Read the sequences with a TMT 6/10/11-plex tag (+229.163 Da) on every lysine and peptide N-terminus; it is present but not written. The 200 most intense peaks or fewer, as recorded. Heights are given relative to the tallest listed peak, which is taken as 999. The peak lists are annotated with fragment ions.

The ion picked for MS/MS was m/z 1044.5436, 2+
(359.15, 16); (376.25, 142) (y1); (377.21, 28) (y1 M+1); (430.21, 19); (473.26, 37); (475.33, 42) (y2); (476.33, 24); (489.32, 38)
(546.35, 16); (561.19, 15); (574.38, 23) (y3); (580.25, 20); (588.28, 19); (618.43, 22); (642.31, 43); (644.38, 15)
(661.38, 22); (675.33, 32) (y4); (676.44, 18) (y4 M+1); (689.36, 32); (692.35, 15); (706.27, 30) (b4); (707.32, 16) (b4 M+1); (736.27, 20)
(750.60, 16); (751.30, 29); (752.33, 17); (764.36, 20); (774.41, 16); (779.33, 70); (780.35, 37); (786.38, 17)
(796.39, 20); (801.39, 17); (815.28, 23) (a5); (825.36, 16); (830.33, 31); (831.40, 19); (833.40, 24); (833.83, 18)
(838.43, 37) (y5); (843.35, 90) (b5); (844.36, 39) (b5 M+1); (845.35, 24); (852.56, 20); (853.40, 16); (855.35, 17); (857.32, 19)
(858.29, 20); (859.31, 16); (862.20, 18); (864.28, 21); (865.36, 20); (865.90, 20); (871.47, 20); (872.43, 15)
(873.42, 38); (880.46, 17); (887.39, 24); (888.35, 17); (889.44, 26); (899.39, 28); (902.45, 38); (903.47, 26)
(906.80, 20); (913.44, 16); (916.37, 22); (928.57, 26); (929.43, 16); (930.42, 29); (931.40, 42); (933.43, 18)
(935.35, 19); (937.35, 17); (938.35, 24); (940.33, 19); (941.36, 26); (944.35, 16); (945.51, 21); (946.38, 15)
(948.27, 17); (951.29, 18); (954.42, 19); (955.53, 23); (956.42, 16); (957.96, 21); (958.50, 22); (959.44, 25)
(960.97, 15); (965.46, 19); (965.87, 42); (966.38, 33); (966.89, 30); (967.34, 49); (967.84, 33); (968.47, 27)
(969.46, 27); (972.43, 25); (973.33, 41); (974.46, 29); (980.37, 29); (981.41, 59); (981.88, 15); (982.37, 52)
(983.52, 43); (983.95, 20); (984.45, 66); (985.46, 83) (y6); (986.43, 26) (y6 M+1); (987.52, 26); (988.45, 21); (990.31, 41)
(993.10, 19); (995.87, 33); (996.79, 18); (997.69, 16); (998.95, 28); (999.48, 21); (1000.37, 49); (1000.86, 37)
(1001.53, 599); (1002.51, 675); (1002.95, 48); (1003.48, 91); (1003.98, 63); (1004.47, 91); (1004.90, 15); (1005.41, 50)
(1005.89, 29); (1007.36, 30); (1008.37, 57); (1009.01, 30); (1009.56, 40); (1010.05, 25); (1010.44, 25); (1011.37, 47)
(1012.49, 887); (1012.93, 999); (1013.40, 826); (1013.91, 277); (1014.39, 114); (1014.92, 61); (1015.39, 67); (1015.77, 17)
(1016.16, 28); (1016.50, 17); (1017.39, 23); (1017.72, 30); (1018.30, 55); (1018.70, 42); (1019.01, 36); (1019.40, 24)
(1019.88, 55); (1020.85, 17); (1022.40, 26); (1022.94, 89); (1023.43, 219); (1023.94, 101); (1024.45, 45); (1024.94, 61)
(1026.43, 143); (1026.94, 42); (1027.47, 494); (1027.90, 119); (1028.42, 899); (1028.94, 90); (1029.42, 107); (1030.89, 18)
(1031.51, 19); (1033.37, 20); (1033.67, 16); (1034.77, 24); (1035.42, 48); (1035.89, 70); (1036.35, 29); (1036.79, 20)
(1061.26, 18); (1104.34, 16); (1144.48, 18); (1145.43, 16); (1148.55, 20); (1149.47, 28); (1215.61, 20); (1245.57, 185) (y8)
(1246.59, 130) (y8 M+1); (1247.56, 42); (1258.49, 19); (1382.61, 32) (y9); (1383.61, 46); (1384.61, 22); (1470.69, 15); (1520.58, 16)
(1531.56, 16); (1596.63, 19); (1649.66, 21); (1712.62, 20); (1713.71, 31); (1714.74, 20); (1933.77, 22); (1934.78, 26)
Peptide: EAM(+15.99)EHPYFYTVVK
Certainty: 90%
Lower-ranked matches: none close
PTMs: oxidation on M3; Formula: C92[13C]8H148N18[15N]2O26S; Bonds covered: 8 of 12; Residues the ladder does not order: E1-E4, P6-Y7

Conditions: Sample organism: Homo sapiens. The protease here was trypsin. MS/MS on LTQ Orbitrap, fragmentation by CID. Fragment masses are of low resolution, good to about 0.5 m/z.